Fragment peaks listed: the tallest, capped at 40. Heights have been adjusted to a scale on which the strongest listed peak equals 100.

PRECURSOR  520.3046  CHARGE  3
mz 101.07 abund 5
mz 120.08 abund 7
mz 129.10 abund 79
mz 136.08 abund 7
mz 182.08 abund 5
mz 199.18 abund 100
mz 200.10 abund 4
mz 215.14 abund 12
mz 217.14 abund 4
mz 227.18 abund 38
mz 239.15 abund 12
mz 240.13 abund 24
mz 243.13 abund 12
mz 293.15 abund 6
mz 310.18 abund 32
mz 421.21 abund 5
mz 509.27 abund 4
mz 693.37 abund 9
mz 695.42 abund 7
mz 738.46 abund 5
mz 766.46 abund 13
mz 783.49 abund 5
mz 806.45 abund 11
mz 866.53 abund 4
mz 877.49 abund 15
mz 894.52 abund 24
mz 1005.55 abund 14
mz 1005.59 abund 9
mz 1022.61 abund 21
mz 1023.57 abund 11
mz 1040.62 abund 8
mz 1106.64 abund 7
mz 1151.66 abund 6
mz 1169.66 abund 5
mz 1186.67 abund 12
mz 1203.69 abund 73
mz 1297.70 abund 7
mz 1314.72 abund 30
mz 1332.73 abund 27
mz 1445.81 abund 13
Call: IIEPSLRQLAQKY (near certain)
Calculated monoisotopic mass: 1557.8879 Da
Intensity explained: 58%
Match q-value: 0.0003
Species: Mus musculus
Annotated peaks: 199.18 -> a2; 1203.69 -> y10; 227.18 -> b2; 310.18 -> y2; 1314.72 -> y11-H2O; 1332.73 -> y11; 1445.81 -> y12; 1186.67 -> y10-NH3; 215.14 -> int. IE-CO; 243.13 -> int. IE; 695.42 -> int. PSLRQL; 1106.64 -> y9; 136.08 -> immonium Y; 293.15 -> y2-NH3; 421.21 -> y3-NH3; 101.07 -> immonium Q; 182.08 -> y1; 200.10 -> int. AQ; 509.27 -> y4

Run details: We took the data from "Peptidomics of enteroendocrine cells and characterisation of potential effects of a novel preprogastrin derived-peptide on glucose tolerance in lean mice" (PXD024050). Sample organism: Mus musculus. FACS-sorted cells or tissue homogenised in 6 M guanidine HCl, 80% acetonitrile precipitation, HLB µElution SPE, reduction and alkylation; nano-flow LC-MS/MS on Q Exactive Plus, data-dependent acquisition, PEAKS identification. No protease was added before measurement.